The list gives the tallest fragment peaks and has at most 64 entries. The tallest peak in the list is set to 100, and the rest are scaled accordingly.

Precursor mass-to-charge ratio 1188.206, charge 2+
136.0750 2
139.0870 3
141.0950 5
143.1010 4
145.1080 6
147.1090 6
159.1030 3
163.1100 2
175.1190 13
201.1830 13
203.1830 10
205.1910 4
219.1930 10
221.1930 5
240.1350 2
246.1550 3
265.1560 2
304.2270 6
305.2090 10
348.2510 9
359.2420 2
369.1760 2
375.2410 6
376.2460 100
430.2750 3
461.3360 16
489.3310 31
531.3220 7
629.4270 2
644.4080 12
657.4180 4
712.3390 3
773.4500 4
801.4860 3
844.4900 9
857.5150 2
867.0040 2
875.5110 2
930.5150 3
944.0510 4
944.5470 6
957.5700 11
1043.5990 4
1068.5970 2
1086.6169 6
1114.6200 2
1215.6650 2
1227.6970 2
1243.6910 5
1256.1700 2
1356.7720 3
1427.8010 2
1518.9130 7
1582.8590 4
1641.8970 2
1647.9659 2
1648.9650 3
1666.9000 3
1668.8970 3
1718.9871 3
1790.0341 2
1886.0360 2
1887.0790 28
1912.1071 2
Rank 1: [iTRAQ8plex]-ALPAAEK[iTRAQ8plex]ELAEITALAR
Reliability: 0.99
Modifications: an iTRAQ 8-plex tag on the N-terminus and an iTRAQ 8-plex tag on K7
Chemical formula: C92[13C]14H183N27[15N]2O31
Theoretical neutral mass: 2374.4045 Da
Intensity explained: 68%
Cleavages seen: 16 of 16
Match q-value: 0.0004
Protein: oligopeptidase A (PTTT1_LOCUS2344, A0A8J9RZ95)
Residues: 334-350
Ion assignments:
136.0750 2 n/a
139.0870 3 n/a
141.0950 5 n/a
143.1010 4 n/a
145.1080 6 n/a
147.1090 6 n/a
159.1030 3 n/a
163.1100 2 n/a
175.1190 13 y1
201.1830 13 n/a
203.1830 10 n/a
205.1910 4 n/a
219.1930 10 n/a
221.1930 5 n/a
240.1350 2 int(PAA)
246.1550 3 y2
265.1560 2 n/a
304.2270 6 n/a
305.2090 10 n/a
348.2510 9 a1
359.2420 2 y3
369.1760 2 int(PAAE)
375.2410 6 n/a
376.2460 100 b1
430.2750 3 y4
461.3360 16 a2
489.3310 31 b2
531.3220 7 y5
629.4270 2 a4
644.4080 12 y6
657.4180 4 b4
712.3390 3 n/a
773.4500 4 y7
801.4860 3 n/a
844.4900 9 y8
857.5150 2 b6
867.0040 2 n/a
875.5110 2 n/a
930.5150 3 int(PAAEK[iTRAQ8plex]E)
944.0510 4 y15^2
944.5470 6 y15^2 iso1
957.5700 11 y9
1043.5990 4 n/a
1068.5970 2 y10-H2O
1086.6169 6 y10
1114.6200 2 n/a
1215.6650 2 n/a
1227.6970 2 n/a
1243.6910 5 n/a
1256.1700 2 n/a
1356.7720 3 n/a
1427.8010 2 n/a
1518.9130 7 y11
1582.8590 4 n/a
1641.8970 2 n/a
1647.9659 2 y12
1648.9650 3 y12 iso1
1666.9000 3 n/a
1668.8970 3 n/a
1718.9871 3 y13
1790.0341 2 y14
1886.0360 2 n/a
1887.0790 28 y15
1912.1071 2 n/a

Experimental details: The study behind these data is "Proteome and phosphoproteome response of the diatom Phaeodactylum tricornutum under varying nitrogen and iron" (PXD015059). Biological source: Phaeodactylum tricornutum. Digest: trypsin. Instrument used: LTQ Orbitrap Velos.